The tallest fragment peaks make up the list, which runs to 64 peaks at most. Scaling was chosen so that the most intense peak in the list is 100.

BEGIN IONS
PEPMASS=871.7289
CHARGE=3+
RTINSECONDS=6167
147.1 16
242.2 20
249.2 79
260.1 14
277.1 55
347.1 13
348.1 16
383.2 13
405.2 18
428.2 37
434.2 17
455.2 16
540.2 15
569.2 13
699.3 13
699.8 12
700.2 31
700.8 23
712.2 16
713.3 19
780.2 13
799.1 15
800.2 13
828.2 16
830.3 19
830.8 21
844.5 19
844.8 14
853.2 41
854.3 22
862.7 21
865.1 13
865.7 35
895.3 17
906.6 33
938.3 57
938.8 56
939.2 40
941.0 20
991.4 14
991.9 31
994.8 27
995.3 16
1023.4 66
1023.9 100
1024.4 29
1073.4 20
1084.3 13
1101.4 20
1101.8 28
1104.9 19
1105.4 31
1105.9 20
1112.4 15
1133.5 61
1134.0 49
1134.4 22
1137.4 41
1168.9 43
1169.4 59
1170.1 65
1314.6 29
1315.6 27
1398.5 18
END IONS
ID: LYAGYGLSESTGPHFM[+15.9949]SSPYNYR
Estimated confidence: probable
Mods: oxidation on M16
Molecular formula: C118H165N29O37S
Precursor error: +0.3 ppm
Explained intensity: 34%
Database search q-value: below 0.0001
Organism: Mus musculus
Observed mass: 2612.165 Da
Order not fixed by the main ion series: L1-Y2, S10-S18, P19-R23
Fragment ions: {"y5": 712.2, "y14^2": 830.8, "y15^2": 895.3, "y16^2": 938.3, "y17^2": 994.8, "y18^2": 1023.9, "y19^2": 1105.4, "y20^2": 1133.5, "y21^2": 1169.4, "b2": 277.1, "b3": 348.1, "b4": 405.2, "y3-H2O": 434.2, "a2": 249.2, "precursor-H2O^3": 865.7}

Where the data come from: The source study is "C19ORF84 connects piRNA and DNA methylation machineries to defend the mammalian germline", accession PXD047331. The sample comes from Mus musculus. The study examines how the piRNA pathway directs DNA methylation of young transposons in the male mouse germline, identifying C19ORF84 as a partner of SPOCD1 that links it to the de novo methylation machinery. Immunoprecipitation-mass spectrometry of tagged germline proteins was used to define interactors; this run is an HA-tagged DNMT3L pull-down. The proteins underwent trypsin digestion. MS/MS on Orbitrap Fusion Lumos, fragmentation by HCD. MS2 resolution: low (0.5 m/z tolerance).